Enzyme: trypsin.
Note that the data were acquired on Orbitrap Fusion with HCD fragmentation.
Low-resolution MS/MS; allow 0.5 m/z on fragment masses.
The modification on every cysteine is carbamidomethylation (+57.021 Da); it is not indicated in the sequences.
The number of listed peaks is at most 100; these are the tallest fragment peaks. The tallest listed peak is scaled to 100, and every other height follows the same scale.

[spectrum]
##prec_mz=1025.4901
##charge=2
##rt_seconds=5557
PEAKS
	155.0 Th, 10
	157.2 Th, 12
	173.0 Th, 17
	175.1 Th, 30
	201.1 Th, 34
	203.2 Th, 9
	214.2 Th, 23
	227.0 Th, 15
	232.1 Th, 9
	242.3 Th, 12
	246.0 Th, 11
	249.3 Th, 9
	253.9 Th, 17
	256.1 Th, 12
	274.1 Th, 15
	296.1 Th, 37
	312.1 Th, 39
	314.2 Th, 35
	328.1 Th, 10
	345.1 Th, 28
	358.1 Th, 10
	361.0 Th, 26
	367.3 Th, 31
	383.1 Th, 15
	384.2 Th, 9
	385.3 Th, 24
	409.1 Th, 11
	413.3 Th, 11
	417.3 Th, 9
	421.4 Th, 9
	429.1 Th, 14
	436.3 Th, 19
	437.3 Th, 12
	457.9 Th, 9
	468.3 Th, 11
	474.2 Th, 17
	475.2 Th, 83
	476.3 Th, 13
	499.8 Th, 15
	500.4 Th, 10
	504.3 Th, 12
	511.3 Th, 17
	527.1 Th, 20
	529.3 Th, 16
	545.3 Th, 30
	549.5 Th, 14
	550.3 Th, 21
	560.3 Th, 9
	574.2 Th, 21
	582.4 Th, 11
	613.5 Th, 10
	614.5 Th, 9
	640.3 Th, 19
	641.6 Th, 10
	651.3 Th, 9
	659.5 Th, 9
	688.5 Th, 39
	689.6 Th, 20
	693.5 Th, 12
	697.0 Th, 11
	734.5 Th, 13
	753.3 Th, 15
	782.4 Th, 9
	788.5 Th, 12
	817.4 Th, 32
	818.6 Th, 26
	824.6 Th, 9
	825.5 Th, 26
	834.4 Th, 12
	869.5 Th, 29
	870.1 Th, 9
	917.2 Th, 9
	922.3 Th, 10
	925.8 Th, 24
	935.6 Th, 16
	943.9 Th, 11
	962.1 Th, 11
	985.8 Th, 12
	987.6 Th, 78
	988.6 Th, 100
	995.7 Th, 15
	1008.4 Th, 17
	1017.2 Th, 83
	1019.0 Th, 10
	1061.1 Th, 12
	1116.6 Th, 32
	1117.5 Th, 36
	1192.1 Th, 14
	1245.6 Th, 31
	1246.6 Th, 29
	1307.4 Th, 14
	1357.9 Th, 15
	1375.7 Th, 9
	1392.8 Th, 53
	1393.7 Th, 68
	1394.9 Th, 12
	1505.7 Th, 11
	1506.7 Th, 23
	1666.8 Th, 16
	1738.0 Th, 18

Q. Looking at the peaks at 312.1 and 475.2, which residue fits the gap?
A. The spacing of 163.1 matches tyrosine (Y), whose residue mass is 163.1.

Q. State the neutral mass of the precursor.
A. The neutral mass is 2048.966 Da, from (m/z − 1.00728) × 2.

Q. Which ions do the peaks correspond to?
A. 175.1 [y_1+] | 312.1 [y_2+] | 475.2 [y_3+] | 574.2 [y_4+] | 688.5 [y_5+] | 817.4 [y_6+] | 987.6 [y_8+] | 1116.6 [y_9+] | 1245.6 [y_10+] | 1392.8 [y_11+] | 697.0 [y_11++] | 1505.7 [y_12+] | 201.1 [b_2+] | 314.2 [b_3+] | 385.3 [b_4+] | 545.3 [b_5+] | 157.2 [y_1-H2O+] | 296.1 [b_3-H2O+] | 367.3 [b_4-H2O+] | 640.3 [b_6-H2O+] | 173.0 [a_2+] | 476.3 [y_3+ M+1] | 689.6 [y_5+ M+1] | 1246.6 [y_10+ M+1]

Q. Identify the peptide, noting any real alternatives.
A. EALACLFEEGLENVYHR, confident

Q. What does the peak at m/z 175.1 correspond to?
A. m/z 175.1 = y_1+; the last residue (R), charge 1+.

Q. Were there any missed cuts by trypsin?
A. Missed cleavages: none.